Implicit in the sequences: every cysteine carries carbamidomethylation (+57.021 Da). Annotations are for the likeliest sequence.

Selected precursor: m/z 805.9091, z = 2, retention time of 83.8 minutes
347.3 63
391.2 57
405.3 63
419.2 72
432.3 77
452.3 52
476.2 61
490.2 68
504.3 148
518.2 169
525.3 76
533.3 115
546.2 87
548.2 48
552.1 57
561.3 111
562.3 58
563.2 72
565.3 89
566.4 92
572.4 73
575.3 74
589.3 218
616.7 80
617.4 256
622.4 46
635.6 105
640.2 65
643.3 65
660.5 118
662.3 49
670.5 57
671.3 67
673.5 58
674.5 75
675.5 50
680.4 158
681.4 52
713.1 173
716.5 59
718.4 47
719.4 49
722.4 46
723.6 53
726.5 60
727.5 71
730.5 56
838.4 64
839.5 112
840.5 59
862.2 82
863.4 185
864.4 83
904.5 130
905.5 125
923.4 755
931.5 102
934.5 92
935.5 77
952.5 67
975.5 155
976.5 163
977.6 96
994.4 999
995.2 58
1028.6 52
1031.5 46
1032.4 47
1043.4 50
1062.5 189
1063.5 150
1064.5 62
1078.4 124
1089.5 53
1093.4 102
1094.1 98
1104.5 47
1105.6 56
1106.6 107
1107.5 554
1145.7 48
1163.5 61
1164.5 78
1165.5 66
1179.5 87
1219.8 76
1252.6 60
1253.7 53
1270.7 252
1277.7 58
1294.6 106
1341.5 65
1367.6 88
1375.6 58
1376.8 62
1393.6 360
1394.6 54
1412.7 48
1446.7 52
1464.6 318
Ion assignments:
994.4,y9
923.4,y8
1107.5,y10
1393.6,b13
1464.6,b14
617.4,b6
1270.7,y11
589.3,a6
976.5,y9-H2O
680.4,y6
504.3,b5
1078.4,b10
533.3,y5
1294.6,b12
931.5,b9
977.6,y9-H2O iso1
1179.5,b11
432.3,y4
476.2,a5
1252.6,y11-H2O
995.2,y9 iso1
1375.6,b13-H2O
670.5,b7-H2O
1253.7,y11-H2O iso1
1089.5,y10-H2O
681.4,y6 iso1
1446.7,b14-H2O
1412.7,y13
Suggested sequence: VVAAYLADQM(ox)TDVAK
Match probability: 99%
Mods: oxidation on M10 | Formula: C70H115N17O24S | Explained intensity: 49% | Backbone bonds with an ion: 11 of 14 | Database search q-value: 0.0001 | Protein match: Chemotaxis protein MotB (B9G79_03135, A0A1Z3N583) | Position in protein: 115-129 | Precursor neutral mass: 1609.804 Da | Stretches of unproven order: D8-Q9

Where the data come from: Sample conditions: organism: Bdellovibrio bacteriovorus; material: cells; extract: sucrose gradient top fraction (soluble cytosolic proteins); method: LTQ Orbitrap Velos, CID, 120 min stepped gradient. Proteins were proteolysed with trypsin. Precursor fragmentation: CID. Fragments were measured at unit resolution, so match them within 0.5 m/z.